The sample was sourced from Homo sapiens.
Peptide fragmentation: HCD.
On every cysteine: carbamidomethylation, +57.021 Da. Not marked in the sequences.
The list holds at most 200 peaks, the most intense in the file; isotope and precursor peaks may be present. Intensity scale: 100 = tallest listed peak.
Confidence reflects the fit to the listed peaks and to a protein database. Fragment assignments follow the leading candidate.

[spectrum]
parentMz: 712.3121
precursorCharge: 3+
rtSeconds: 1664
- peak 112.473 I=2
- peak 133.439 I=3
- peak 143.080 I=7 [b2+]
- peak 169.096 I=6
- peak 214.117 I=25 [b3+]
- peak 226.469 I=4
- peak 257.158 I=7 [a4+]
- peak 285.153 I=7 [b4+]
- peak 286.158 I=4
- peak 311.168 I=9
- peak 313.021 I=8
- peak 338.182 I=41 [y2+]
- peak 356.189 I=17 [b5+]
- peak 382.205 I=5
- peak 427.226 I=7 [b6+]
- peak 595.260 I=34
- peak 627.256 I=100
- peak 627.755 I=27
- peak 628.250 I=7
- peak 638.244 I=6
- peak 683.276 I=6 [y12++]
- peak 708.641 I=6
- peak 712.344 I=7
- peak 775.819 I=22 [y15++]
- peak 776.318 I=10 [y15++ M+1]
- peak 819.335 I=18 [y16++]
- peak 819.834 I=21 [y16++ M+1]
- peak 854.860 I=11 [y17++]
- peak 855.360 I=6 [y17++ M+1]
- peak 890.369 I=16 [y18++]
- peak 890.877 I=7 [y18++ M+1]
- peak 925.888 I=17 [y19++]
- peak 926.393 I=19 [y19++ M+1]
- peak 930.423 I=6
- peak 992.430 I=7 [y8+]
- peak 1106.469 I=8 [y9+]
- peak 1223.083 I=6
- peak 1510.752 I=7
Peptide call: AAAAAAASGGAGSDNSVEHSDYR
Probability: 99%
PTMs: none
Elemental formula: C85H131N29O36
Monoisotopic mass: 2133.9312 Da
Cleavages seen: 11 of 22
From protein: Pre-B-cell leukemia transcription factor 1 (PBX1, P40424)
Protein positions: 129-151
Species: Homo sapiens
Neutral mass: 2133.914 Da
Residues the ladder does not order: G9-A11, G12-D14, S16-D21, Y22-R23